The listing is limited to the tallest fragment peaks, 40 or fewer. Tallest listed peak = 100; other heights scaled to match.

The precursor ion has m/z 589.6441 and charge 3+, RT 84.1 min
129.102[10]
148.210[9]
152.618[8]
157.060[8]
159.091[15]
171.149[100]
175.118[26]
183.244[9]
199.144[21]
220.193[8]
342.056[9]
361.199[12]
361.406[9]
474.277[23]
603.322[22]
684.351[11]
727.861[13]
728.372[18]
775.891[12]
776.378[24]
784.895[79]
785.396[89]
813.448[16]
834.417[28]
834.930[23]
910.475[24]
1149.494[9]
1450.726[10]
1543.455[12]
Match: unidentified
Observed mass: 1765.910 Da

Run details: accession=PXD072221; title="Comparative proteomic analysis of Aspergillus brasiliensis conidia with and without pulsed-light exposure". Organism(s): Aspergillus brasiliensis CBS 101740. Sample conditions: strain: CBS 101740; material: conidia; treatment: untreated control; dose: 0 J/cm2. The digestion used trypsin. MS used: Q Exactive HF.